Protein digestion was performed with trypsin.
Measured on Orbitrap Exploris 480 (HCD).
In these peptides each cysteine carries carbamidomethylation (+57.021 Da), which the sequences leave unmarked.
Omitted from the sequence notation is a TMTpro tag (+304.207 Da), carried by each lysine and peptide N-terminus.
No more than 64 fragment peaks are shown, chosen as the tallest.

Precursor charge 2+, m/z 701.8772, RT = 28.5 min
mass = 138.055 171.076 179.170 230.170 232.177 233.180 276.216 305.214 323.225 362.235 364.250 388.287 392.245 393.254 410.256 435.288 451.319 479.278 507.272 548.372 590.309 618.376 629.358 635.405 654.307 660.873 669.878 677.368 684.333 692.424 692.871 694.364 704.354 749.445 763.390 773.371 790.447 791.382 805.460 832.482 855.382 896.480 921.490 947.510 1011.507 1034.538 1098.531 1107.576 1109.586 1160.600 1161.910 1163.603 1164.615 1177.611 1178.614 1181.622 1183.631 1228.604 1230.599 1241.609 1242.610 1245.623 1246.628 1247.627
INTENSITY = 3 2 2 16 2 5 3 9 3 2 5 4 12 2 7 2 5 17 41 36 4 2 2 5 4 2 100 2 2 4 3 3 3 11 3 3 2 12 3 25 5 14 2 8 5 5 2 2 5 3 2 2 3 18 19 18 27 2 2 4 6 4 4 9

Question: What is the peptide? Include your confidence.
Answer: SN[Deamidated]M[Oxidation]GGSPK [almost certain]

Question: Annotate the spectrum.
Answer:
| m/z | ion |
|---|---|
| 305.214 | intact tag |
| 364.250 | a1 |
| 392.245 | b1 |
| 451.319 | y1 |
| 479.278 | a2 |
| 507.272 | b2 |
| 548.372 | y2 |
| 590.309 | b3-CH4SO |
| 618.376 | y3-NH3 |
| 635.405 | y3 |
| 654.307 | b3 |
| 669.878 | precursor-CH4SO^2 |
| 692.424 | y4 |
| 692.871 | precursor-H2O^2 |
| 704.354 | b5-CH4SO |
| 749.445 | y5 |
| 791.382 | b6-CH4SO |
| 832.482 | y6-CH4SO |
| 855.382 | b6 |
| 896.480 | y6 |
| 947.510 | y7-CH4SO |
| 1011.507 | y7 |

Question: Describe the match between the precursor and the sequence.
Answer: The computed m/z is 701.8782; the error is therefore -1.5 ppm.